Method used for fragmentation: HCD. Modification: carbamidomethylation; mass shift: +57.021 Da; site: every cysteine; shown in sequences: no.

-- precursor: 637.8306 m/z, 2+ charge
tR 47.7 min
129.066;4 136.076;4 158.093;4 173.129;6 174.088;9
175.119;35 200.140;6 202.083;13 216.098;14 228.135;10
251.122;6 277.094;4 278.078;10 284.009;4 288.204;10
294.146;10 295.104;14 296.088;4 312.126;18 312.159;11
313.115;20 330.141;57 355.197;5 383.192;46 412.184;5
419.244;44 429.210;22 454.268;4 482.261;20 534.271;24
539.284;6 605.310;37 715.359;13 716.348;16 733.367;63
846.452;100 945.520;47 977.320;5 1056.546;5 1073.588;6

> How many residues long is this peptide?
Residues: 11.

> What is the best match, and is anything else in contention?
#1 NSQVLQADMLR (99%)

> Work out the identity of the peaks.
y7+ (846.452) | y6+ (733.367) | b3+ (330.141) | y8+ (945.520) | y3+ (419.244) | y5+ (605.310) | y1+ (175.119) | y4+ (534.271) | b4+ (429.210) | b3-NH3+ (313.115) | int(SQ) (216.098) | b2+ (202.083) | y6-H2O+ (715.359) | y2+ (288.204) | int(QV) (228.135) | a2+ (174.088) | int(QV-CO) (200.140) | y9+ (1073.588) | y9-NH3+ (1056.546) | b4-NH3+ (412.184) | y1-NH3+ (158.093)